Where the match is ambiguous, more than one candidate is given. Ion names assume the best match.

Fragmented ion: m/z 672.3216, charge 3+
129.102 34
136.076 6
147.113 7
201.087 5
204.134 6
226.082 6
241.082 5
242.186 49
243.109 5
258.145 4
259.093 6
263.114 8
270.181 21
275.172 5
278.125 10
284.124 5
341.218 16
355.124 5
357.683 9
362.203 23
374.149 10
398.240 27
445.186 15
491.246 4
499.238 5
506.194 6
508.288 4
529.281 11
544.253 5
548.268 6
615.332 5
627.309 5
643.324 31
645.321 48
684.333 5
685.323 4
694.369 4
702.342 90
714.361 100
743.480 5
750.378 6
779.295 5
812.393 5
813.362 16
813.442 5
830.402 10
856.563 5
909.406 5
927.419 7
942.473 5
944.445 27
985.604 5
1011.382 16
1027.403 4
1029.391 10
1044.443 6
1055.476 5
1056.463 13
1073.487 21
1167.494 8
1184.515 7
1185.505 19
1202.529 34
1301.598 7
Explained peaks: 147.113 is y1 +K, 275.172 is y2 +Q, 362.203 is y3 +S, 491.246 is y4 +E, 548.268 is y5 +G, 645.321 is y6 +P, 702.342 is y7 +G, 830.402 is y8 +Q, 944.445 is y9 +N, 1073.487 is y10 +E, 1202.529 is y11 +E, 1301.598 is y12 +V, 270.181 is b2 +(+57.02)-VI, 341.218 is b3 +A, 398.240 is b4 +G, 529.281 is b5 +M, 643.324 is b6 +N, 714.361 is b7 +A, 942.473 is b9 +VE, 258.145 is y2-NH3, 627.309 is y6-H2O, 684.333 is y7-H2O, 812.393 is y8-H2O, 927.419 is y9-NH3, 1055.476 is y10-H2O, 1056.463 is y10-NH3, 1184.515 is y11-H2O, 1185.505 is y11-NH3, 129.102 is a1, 242.186 is a2, 615.332 is a6, 241.082 is EE-H2O internal, 243.109 is NQ internal, 259.093 is EE internal, 284.124 is PGE internal, 374.149 is AGMN internal
Peptide candidates:
- (+57.02)-VIAGMNAVEENQGPGESQK (confidence 75%)
- anything else (confidence 25%)

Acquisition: This sample is of Homo sapiens origin. Conditions of this sample: material: recombinant DNMT3A1 (1-427) in complex with H3Kc36me2 nucleosomes; treatment: EDC/sulfo-NHS cross-linking; extract: gel bands above DNMT3A1 1-427, tryptic digest. The sample was digested using trypsin. Spectra from Orbitrap Fusion Lumos.